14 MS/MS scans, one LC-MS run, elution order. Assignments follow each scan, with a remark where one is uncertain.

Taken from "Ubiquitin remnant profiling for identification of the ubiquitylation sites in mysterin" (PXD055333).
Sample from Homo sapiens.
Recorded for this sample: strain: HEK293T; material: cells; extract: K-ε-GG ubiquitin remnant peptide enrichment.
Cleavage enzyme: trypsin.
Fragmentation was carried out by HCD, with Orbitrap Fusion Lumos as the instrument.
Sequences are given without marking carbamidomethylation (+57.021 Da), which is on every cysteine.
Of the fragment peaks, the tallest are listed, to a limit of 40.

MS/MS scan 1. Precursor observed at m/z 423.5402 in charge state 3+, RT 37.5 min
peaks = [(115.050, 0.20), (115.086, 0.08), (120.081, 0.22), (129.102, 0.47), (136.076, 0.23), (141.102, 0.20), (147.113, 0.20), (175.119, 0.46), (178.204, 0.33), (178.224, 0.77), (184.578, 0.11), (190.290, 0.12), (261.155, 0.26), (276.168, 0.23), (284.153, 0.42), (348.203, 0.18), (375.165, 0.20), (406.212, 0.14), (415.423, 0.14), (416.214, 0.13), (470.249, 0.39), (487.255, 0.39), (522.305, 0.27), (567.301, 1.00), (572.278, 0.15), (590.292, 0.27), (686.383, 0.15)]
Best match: GGNM[Oxidation]K[GG]EVFTR
Probability correct: 90%
Calculated monoisotopic mass: 1267.5979 Da
Precursor error: +0.7 ppm
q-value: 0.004
Labelled peaks:
m/z 175.119: y1
m/z 276.168: y2
m/z 522.305: y4
m/z 115.050: b2
m/z 406.212: y3-NH3
m/z 120.081: F immonium

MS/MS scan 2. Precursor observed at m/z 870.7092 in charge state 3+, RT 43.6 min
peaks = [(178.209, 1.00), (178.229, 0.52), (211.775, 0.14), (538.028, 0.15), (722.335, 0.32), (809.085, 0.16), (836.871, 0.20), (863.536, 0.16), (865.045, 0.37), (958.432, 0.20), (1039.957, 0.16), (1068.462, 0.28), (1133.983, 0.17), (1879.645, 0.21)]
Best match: GGAGTMGYKDNDGEEEEREGGAAGPR
Probability correct: 60%
Competing matches: anything else 40%
Labelled peaks:
m/z 722.335: y14^2
m/z 836.871: y16^2
m/z 958.432: y18^2
m/z 1039.957: y19^2
m/z 1068.462: y20^2
m/z 1133.983: y21^2
m/z 865.045: precursor-NH3^3

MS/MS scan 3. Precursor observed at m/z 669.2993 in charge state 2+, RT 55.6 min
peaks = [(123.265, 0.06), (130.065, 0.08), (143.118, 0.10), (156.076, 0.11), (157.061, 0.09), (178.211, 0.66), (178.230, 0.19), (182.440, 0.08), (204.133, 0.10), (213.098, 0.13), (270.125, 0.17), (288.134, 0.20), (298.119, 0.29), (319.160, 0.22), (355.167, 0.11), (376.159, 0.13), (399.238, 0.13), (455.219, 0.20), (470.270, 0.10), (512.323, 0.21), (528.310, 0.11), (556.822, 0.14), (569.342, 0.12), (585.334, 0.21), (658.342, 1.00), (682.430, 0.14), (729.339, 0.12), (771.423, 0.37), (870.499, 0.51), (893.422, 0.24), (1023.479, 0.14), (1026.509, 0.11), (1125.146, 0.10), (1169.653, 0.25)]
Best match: EWEFQK[GG]YGH
Probability correct: 99%
Calculated monoisotopic mass: 1336.5836 Da
Precursor error: +0.3 ppm
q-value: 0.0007
Labelled peaks:
m/z 156.076: y1
m/z 213.098: y2
m/z 376.159: y3
m/z 893.422: y6
m/z 729.339: y5-NH3
m/z 298.119: b2-H2O
m/z 288.134: a2

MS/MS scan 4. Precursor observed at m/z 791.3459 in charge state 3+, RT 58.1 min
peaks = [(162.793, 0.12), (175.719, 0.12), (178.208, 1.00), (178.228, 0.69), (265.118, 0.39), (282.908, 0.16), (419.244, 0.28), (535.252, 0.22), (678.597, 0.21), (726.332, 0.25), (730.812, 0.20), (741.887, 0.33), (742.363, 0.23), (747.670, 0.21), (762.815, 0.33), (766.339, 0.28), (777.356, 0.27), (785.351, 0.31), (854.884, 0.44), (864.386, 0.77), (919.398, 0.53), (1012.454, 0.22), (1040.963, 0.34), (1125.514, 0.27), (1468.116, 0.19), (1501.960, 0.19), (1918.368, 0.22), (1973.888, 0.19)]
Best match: EYK[GG]EAIHDM[Oxidation]NFSNEDMIR
Probability correct: 90%
Calculated monoisotopic mass: 2371.0209 Da
Precursor error: -2.1 ppm
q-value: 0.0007
Labelled peaks:
m/z 419.244: y3
m/z 777.356: y6
m/z 864.386: y7
m/z 762.815: y12^2
m/z 854.884: y14^2
m/z 919.398: y15^2
m/z 535.252: b3
m/z 730.812: y12-CH4SO^2
m/z 265.118: a2
m/z 785.351: precursor-H2O^3

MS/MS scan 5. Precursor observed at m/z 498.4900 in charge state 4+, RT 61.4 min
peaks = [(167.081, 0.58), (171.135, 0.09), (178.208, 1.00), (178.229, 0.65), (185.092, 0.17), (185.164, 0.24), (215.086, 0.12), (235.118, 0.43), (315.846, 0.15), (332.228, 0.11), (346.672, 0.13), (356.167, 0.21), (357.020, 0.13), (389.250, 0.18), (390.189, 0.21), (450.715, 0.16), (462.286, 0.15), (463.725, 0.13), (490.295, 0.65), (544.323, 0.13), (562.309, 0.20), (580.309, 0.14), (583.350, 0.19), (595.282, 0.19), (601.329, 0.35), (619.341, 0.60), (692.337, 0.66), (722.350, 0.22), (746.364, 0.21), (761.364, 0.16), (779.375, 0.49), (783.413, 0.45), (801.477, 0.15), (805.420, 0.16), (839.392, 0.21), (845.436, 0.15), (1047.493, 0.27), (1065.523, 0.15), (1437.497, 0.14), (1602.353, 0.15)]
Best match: EMLPHVGVSDFCETK[GG]K
Probability correct: 90%
Calculated monoisotopic mass: 1989.9288 Da
Precursor error: +1.0 ppm
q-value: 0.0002
Labelled peaks:
m/z 389.250: y2
m/z 490.295: y3
m/z 619.341: y4
m/z 779.375: y5
m/z 390.189: y5^2
m/z 463.725: y6^2
m/z 692.337: y11^2
m/z 1065.523: b10
m/z 601.329: y4-H2O
m/z 761.364: y5-H2O
m/z 356.167: b3-H2O
m/z 746.364: b7-H2O
m/z 845.436: b8-H2O
m/z 1047.493: b10-H2O
m/z 235.118: int. PH

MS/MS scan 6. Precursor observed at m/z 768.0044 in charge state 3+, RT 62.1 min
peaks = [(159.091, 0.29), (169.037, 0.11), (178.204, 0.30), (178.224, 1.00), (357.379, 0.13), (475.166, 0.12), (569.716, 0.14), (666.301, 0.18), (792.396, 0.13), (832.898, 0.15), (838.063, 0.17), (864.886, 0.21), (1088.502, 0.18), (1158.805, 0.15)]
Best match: [Acetyl]-MDWVM[Oxidation]K[GG]HNGPNDASDGTVR
Probability correct: 60%
Competing matches: anything else 40%
Labelled peaks:
m/z 1088.502: y11
m/z 864.886: y15^2
m/z 475.166: b3
m/z 159.091: W immonium

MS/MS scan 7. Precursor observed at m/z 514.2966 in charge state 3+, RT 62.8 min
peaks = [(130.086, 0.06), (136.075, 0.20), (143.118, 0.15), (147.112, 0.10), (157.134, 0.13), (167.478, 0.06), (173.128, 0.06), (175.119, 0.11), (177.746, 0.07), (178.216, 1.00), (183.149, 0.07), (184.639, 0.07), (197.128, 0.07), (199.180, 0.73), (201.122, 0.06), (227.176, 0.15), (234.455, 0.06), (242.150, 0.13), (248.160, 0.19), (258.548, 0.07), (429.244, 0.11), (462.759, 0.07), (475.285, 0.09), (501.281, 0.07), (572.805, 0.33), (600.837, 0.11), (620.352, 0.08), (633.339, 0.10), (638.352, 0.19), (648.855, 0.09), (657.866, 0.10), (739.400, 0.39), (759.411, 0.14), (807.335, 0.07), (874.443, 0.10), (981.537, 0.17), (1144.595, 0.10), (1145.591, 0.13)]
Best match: LIGIYK[GG]TYNITK
Probability correct: 99%
Calculated monoisotopic mass: 1539.8661 Da
Precursor error: +1.2 ppm
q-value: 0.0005
Labelled peaks:
m/z 147.112: y1
m/z 248.160: y2
m/z 475.285: y4
m/z 638.352: y5
m/z 739.400: y6
m/z 981.537: y7
m/z 1144.595: y8
m/z 572.805: y8^2
m/z 227.176: b2
m/z 130.086: y1-NH3
m/z 648.855: y10-H2O^2
m/z 199.180: a2
m/z 136.075: Y immonium
m/z 1145.591: y8 M+1

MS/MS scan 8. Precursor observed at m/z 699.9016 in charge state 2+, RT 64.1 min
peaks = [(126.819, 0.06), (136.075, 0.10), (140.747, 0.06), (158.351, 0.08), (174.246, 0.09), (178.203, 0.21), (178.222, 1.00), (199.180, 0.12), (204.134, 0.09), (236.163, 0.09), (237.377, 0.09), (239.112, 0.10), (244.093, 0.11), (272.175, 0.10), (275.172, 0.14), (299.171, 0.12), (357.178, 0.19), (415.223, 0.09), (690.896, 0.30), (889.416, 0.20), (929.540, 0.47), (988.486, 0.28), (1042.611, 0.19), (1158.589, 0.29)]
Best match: QDLLAEK[GG]VLAGK
Probability correct: 90%
Calculated monoisotopic mass: 1397.7878 Da
Precursor error: +0.6 ppm
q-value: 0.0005
Labelled peaks:
m/z 204.134: y2
m/z 275.172: y3
m/z 929.540: y8
m/z 1042.611: y9
m/z 244.093: b2
m/z 357.178: b3
m/z 690.896: precursor-H2O^2

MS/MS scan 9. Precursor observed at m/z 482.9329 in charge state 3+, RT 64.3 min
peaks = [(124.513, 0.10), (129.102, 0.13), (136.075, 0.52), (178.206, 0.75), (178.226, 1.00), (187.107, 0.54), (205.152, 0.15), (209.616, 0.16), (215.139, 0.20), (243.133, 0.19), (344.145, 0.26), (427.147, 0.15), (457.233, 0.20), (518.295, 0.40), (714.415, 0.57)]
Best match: DVELLYPVK[GG]EK
Probability correct: 85%
Competing matches: anything else 15%
Calculated monoisotopic mass: 1445.7766 Da
Precursor error: +0.2 ppm
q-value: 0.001
Labelled peaks:
m/z 518.295: y3
m/z 714.415: y5
m/z 344.145: b3
m/z 457.233: b4
m/z 129.102: y1-H2O
m/z 187.107: a2
m/z 215.139: int. EL-CO
m/z 243.133: int. EL
m/z 136.075: Y immonium

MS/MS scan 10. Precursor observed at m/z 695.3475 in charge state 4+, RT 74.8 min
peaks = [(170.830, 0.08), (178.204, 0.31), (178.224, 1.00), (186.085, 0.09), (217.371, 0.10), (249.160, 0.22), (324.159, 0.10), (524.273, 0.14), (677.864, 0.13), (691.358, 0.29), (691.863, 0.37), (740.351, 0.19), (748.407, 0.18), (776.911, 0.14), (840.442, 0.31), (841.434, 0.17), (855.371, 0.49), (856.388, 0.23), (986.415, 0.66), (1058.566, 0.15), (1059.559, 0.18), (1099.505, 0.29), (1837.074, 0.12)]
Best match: IYK[GG]TTTHVPPELGQIMDSETFEK
Probability correct: 90%
Calculated monoisotopic mass: 2777.3582 Da
Precursor error: +1.0 ppm
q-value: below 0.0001
Labelled peaks:
m/z 524.273: y4
m/z 740.351: y6
m/z 855.371: y7
m/z 986.415: y8
m/z 1099.505: y9
m/z 1058.566: b8
m/z 691.358: b11^2
m/z 840.442: b14^2
m/z 249.160: a2
m/z 324.159: int. PPE
m/z 691.863: b11^2 M+1

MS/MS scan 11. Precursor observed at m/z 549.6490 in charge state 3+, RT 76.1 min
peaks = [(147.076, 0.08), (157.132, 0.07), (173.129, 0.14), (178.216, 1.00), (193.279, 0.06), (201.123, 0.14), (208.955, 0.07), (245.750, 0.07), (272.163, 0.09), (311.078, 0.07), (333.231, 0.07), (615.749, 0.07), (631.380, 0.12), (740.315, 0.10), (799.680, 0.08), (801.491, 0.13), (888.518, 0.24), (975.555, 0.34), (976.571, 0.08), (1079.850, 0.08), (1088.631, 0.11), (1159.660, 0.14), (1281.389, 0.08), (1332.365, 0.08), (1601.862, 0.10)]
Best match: SSLSIALSSGLEK[GG]LK
Probability correct: 80%
Competing matches: SSLSIALSSGLEKLK[GG] 10%
Labelled peaks (top candidate):
m/z 631.380: y4
m/z 801.491: y6
m/z 888.518: y7
m/z 975.555: y8
m/z 1088.631: y9
m/z 1159.660: y10
m/z 147.076: a2
m/z 272.163: int. SIA

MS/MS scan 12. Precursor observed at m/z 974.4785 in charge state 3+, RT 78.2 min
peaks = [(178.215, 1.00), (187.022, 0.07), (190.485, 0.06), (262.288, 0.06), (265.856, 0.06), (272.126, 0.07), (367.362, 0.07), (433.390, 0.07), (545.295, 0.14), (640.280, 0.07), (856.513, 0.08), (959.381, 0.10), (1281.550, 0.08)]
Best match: AEAVESAQAGDK[GG]CDFTGTLIVVPDVSK
Probability correct: 60%
Competing matches: anything else 40%
Labelled peaks:
m/z 545.295: y5
m/z 856.513: y8
m/z 272.126: b3

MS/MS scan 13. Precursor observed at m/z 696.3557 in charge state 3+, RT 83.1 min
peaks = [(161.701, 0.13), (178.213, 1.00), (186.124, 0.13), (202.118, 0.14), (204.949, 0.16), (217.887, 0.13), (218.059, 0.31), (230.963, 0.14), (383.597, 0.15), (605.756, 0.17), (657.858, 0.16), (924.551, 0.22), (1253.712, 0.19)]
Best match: GCMTAAEISK[GG]YLTLSSIK
Probability correct: 60%
Competing matches: anything else 40%
Labelled peaks:
m/z 924.551: y8
m/z 1253.712: y10
m/z 218.059: b2

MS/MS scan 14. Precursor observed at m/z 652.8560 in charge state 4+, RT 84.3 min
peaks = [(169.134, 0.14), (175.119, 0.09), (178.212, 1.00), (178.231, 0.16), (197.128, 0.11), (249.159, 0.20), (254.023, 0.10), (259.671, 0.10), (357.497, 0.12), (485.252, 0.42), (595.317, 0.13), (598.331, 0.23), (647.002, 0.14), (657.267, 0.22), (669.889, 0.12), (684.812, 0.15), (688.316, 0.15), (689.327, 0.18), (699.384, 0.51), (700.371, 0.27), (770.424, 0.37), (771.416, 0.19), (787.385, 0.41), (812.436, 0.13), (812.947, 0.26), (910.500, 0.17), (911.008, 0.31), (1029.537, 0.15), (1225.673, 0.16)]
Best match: SLKDEDVLQK[GG]LPVGTTATLYFR
Probability correct: 90%
Calculated monoisotopic mass: 2607.3908 Da
Precursor error: +1.6 ppm
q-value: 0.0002
Labelled peaks:
m/z 175.119: y1
m/z 485.252: y3
m/z 598.331: y4
m/z 699.384: y5
m/z 770.424: y6
m/z 1029.537: y9
m/z 688.316: b6
m/z 787.385: b7
m/z 169.134: int. PV-CO
m/z 197.128: int. PV